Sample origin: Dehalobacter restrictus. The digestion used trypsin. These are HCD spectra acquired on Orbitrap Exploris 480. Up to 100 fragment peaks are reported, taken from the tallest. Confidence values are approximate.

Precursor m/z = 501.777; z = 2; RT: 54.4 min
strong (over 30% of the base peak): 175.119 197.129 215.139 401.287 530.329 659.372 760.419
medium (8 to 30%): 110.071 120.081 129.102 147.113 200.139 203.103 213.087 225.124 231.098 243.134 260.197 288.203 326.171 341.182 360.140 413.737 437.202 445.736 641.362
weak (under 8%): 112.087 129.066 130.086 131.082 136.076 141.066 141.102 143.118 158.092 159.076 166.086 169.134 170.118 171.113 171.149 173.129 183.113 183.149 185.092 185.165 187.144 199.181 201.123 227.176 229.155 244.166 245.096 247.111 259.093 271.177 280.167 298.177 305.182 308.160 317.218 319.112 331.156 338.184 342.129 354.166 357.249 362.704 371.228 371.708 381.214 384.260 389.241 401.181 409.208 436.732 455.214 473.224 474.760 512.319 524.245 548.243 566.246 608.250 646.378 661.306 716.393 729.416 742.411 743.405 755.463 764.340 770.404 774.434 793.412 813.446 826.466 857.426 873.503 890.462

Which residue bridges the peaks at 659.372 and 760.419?
A difference of 101.047 is observed; it matches threonine (T), residue mass 101.048.

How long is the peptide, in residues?
Its length is 8 residues.

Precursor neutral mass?
1001.539 Da, from (m/z − 1.00728) × 2.

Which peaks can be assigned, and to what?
{"112.09": "Imm-R-NH3", "158.09": "y1-NH3", "175.12": "y1", "199.18": "LI-CO internal", "203.10": "TE-CO internal", "213.09": "TE-H2O internal", "215.14": "a2", "225.12": "b2-H2O", "227.18": "LI internal", "231.10": "TE internal", "243.13": "b2", "259.09": "EE internal", "271.18": "y2-NH3", "288.20": "y2", "326.17": "b3-H2O", "342.13": "TEE-H2O internal", "360.14": "TEE internal", "371.71": "y6-H2O++", "384.26": "y3-NH3", "401.29": "y3", "455.21": "b4-H2O", "473.22": "b4", "512.32": "y4-H2O", "530.33": "y4", "641.36": "y5-H2O", "659.37": "y5", "742.41": "y6-H2O", "760.42": "y6", "873.50": "y7"}

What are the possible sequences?
ELTEELIR (confidence 99%)

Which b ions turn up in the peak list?
b2 and b4.